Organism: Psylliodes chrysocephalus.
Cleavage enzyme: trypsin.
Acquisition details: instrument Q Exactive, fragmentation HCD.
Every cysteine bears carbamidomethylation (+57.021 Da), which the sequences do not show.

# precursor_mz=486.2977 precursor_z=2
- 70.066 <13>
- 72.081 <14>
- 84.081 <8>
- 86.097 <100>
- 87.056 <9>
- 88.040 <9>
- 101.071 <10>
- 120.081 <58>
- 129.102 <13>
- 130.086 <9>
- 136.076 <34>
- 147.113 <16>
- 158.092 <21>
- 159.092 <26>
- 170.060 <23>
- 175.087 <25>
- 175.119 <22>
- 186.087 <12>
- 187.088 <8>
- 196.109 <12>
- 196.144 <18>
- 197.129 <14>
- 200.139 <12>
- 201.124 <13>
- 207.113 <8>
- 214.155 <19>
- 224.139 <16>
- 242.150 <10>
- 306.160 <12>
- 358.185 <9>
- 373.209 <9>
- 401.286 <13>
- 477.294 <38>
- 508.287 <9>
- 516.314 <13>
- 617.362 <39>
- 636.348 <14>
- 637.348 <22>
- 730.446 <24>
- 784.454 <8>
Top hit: QLITDIIR 99%
Precursor mass error: -0.3 ppm
Intensity explained: 44%
Backbone bonds with an ion: 5 of 7
Protein: K Homology domain-containing protein (PSYICH_LOCUS3491, A0A9P0CEI0)
Order taken from the database: Q1-L2
Labelled peaks:
- 70.066 <13> <n/a>
- 72.081 <14> <n/a>
- 84.081 <8> <n/a>
- 86.097 <100> <immonium L/I>
- 87.056 <9> <n/a>
- 88.040 <9> <immonium D>
- 101.071 <10> <a1+>
- 120.081 <58> <n/a>
- 129.102 <13> <n/a>
- 130.086 <9> <n/a>
- 136.076 <34> <n/a>
- 147.113 <16> <n/a>
- 158.092 <21> <y1-NH3+>
- 159.092 <26> <n/a>
- 170.060 <23> <n/a>
- 175.087 <25> <n/a>
- 175.119 <22> <y1+>
- 186.087 <12> <n/a>
- 187.088 <8> <n/a>
- 196.109 <12> <n/a>
- 196.144 <18> <n/a>
- 197.129 <14> <n/a>
- 200.139 <12> <n/a>
- 201.124 <13> <n/a>
- 207.113 <8> <n/a>
- 214.155 <19> <a2+>
- 224.139 <16> <b2-H2O+>
- 242.150 <10> <b2+>
- 306.160 <12> <n/a>
- 358.185 <9> <n/a>
- 373.209 <9> <n/a>
- 401.286 <13> <y3+>
- 477.294 <38> <p-H2O++>
- 508.287 <9> <n/a>
- 516.314 <13> <y4+>
- 617.362 <39> <y5+>
- 636.348 <14> <n/a>
- 637.348 <22> <n/a>
- 730.446 <24> <y6+>
- 784.454 <8> <n/a>